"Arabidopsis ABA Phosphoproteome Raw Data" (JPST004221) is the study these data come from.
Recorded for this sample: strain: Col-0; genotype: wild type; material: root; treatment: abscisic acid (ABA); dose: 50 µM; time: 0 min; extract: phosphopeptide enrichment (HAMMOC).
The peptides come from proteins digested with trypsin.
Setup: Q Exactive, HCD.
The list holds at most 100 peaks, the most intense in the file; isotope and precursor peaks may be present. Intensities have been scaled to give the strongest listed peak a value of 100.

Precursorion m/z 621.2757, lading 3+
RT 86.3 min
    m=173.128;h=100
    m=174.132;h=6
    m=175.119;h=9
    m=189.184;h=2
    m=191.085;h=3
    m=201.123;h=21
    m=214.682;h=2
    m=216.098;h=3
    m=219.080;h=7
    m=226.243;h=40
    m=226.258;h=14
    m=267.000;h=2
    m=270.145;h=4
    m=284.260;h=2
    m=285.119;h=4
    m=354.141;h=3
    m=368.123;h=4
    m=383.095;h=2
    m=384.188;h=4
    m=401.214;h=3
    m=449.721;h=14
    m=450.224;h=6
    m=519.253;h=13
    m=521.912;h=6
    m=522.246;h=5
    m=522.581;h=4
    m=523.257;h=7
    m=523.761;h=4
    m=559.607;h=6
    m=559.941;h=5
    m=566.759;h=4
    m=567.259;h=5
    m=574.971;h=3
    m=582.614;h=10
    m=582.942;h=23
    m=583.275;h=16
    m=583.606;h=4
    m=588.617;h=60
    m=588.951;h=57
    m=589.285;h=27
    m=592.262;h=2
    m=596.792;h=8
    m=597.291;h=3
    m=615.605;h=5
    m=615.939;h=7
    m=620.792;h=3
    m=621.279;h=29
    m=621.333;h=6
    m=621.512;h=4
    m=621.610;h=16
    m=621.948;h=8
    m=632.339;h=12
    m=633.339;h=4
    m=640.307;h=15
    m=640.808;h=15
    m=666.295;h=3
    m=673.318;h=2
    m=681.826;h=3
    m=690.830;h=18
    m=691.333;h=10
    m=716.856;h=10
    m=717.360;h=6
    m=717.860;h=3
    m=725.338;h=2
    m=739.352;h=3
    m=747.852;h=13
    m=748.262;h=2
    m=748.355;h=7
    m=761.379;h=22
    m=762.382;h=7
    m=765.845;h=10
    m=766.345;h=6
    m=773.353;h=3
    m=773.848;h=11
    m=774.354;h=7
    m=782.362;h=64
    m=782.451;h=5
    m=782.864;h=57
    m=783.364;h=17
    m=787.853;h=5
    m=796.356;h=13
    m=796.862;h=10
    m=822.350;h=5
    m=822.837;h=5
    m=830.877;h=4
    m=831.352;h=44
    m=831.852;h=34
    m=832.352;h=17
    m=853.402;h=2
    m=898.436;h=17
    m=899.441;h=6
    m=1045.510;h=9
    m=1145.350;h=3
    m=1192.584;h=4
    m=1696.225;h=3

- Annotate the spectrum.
  y1 175.119; y4 519.253; y5 632.339; y6 761.379; y7 898.436; y7(2+) 449.721; y8 1045.510; y8(2+) 523.257; y9 1192.584; y9(2+) 596.792; y10(2+) 640.307; y11(2+) 690.830; y12(2+) 747.852; y13(2+) 831.352; y14(3+) 592.262; b2 201.123; b3 368.123; y11-H2O(2+) 681.826; y13-H3PO4(2+) 782.362; y13-H2O(2+) 822.350; y13-NH3(2+) 822.837; b3-H3PO4 270.145; b4-H3PO4 384.188; b10-H3PO4(2+) 566.759; a2 173.128; p-H3PO4(3+) 588.617; p-NH3(3+) 615.605; p(3+) 621.279; int NT 216.098; int S(+79.97)NT 383.095; a2 iso1 174.132; y7(2+) iso1 450.224; y8(2+) iso1 523.761; b10-H3PO4(2+) iso1 567.259; p-H3PO4(3+) iso1 588.951; p-H3PO4(3+) iso2 589.285; y9(2+) iso1 597.291; p-NH3(3+) iso1 615.939; p(3+) iso1 621.610; p(3+) iso2 621.948; y5 iso1 633.339; y10(2+) iso1 640.808; y11(2+) iso1 691.333; y12(2+) iso1 748.355; y6 iso1 762.382; y13-H3PO4(2+) iso1 782.864; y13-H3PO4(2+) iso2 783.364; y13(2+) iso1 831.852; y13(2+) iso2 832.352; y7 iso1 899.441

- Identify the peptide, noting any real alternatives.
  SIS(+79.97)NTSFFHEISQER (very strong, 99%)